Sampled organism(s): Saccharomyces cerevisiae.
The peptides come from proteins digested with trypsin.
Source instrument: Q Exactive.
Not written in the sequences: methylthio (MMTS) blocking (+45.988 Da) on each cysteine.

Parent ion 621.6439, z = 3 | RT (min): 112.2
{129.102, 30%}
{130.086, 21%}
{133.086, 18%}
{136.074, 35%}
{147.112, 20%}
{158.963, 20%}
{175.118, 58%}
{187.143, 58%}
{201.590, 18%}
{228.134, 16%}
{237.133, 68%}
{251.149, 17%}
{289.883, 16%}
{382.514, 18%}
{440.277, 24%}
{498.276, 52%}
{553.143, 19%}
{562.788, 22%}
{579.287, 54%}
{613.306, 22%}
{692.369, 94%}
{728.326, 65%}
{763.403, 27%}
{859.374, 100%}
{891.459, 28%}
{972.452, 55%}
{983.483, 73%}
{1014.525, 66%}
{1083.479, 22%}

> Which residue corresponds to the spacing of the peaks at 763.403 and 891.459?
With a residue mass of 128.059, glutamine (Q) matches the gap of 128.056.

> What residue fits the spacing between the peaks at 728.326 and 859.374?
Measured gap 131.048 versus residue mass 131.040: a match to methionine (M).

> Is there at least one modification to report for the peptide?
No, nothing to report.

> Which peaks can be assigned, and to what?
m/z 175.118: y1
m/z 498.276: y4
m/z 613.306: y5
m/z 728.326: y6
m/z 859.374: y7
m/z 972.452: y8
m/z 237.133: b2
m/z 579.287: b5
m/z 692.369: b6
m/z 763.403: b7
m/z 891.459: b8
m/z 1083.479: y9-NH3
m/z 228.134: int. NL

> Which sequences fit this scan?
VHVENLAQLMDDSHVR (confidence 99%)

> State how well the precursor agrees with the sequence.
Theoretical m/z = 621.6441, thus error = -0.3 ppm.